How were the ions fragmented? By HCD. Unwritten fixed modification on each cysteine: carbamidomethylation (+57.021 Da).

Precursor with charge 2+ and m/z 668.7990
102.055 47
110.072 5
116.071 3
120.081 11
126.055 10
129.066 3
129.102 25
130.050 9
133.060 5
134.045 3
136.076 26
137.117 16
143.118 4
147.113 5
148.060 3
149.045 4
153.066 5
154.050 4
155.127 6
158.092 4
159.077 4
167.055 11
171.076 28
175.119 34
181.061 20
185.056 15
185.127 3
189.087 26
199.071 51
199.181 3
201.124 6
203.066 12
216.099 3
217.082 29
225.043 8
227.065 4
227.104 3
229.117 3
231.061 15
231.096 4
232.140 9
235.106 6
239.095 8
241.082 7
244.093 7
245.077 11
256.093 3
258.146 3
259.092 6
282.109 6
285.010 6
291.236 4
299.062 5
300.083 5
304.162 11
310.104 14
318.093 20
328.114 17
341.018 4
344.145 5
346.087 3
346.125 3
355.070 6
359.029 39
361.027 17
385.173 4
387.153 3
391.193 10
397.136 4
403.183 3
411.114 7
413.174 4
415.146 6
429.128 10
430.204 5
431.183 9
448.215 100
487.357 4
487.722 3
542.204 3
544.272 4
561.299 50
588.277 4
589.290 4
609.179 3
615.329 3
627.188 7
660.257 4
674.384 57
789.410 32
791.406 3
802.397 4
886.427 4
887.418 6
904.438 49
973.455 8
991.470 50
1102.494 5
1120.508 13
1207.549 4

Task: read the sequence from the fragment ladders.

Precursor m/z = 668.7990, charge = 2+, neutral mass = 1335.583 Da.

y ladder, read from the C-terminal end, beginning with water plus a proton (19.018):
y1 175.119: +156.101 = R
y2 304.162: +129.043 = E
y3 391.193: +87.031 = S
y4 448.215: +57.022 = G
y5 561.299: +113.084 = L/I
y6 674.384: +113.085 = L/I
y7 789.410: +115.026 = D
y8 904.438: +115.028 = D
y9 991.470: +87.032 = S
y10 1120.508: +129.038 = E
y11 1207.549: +87.041 = S
Interval from the last y ion to the full peptide (MH+): 129.04 = E

b series, read from the N-terminus, beginning at a proton (1.007):
b2 217.082: +216.075 = tentatively D + T, or E + S, order unknown
b3 346.125: +129.043 = E

With a calculated mass of 1335.579 Da, ESESDDLIGSER is the matched peptide. The steps do not tell L from I, so the letters chosen there are not shown by the ladders.

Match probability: 99%
Annotated peaks: [(102.055, "a1"), (158.092, "y1-NH3"), (175.119, "y1"), (185.056, "internal-SD-H2O"), (189.087, "a2"), (199.071, "b2-H2O"), (201.124, "internal-DL-CO"), (203.066, "internal-SD"), (217.082, "b2"), (229.117, "internal-DL"), (231.061, "internal-DD"), (258.146, "internal-IGS"), (300.083, "internal-SDD-H2O"), (304.162, "y2"), (318.093, "internal-SDD"), (328.114, "b3-H2O"), (344.145, "internal-DDL"), (346.125, "b3"), (391.193, "y3"), (415.146, "b4-H2O"), (430.204, "y4-H2O"), (448.215, "y4"), (487.722, "y9-NH3 2+"), (544.272, "y5-NH3"), (561.299, "y5"), (674.384, "y6"), (789.410, "y7"), (886.427, "y8-H2O"), (887.418, "y8-NH3"), (904.438, "y8"), (973.455, "y9-H2O"), (991.470, "y9"), (1102.494, "y10-H2O"), (1120.508, "y10"), (1207.549, "y11")]